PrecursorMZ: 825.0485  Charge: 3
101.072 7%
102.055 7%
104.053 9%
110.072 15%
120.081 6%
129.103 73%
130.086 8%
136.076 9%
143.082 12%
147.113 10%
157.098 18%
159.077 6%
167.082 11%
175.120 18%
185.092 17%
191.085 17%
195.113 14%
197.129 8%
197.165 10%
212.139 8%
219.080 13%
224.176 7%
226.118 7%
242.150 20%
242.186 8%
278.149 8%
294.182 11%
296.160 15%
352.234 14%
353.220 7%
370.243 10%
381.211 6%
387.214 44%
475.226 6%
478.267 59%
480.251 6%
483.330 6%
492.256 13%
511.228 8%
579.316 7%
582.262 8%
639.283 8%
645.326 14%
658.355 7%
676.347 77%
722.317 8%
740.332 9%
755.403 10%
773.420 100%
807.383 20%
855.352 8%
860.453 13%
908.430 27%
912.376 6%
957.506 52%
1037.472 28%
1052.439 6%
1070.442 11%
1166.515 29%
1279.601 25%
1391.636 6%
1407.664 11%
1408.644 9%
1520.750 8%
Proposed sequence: GQTHSAGTN[Deamidated]GTGVSMEPSPPTPSFK
Certainty: near certain
Calculated monoisotopic mass: 2472.1227 Da | Share of listed intensity explained: 60% | Protein's organism: Homo sapiens | Order not fixed by the main ion series: G1-S5, T11-G12, V13-E16
Assigned peaks: y1 at 147.11 | y2 at 294.18 | y3 at 381.21 | y4 at 478.27 | y5 at 579.32 | y7 at 773.42 | y7++ at 387.21 | y8 at 860.45 | y9 at 957.51 | b5 at 511.23 | b6 at 582.26 | b7 at 639.28 | b8 at 740.33 | b9 at 855.35 | b10 at 912.38 | b12 at 1070.44 | y1-H2O at 129.10 | y1-NH3 at 130.09 | y6-H2O at 658.36 | y7-H2O at 755.40 | b8-H2O at 722.32 | b12-H2O at 1052.44 | GV internal at 157.10 | SA internal at 159.08 | PS-H2O internal at 167.08 | PS internal at 185.09 | SM-CO internal at 191.09 | PP internal at 195.11 | SM internal at 219.08 | PPT-H2O internal at 278.15 | PPT internal at 296.16 | immonium Q at 101.07 | immonium E at 102.06 | immonium M at 104.05 | immonium H at 110.07 | immonium F at 120.08

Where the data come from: The sample under study is from Homo sapiens. Experimental condition: strain: primary human umbilical vein endothelial cells (HUVEC); material: cells; extract: nuclear protein fraction; treatment: untreated control; method: Q Exactive, data-dependent label-free. The sample was digested using trypsin. Spectra were acquired by HCD fragmentation.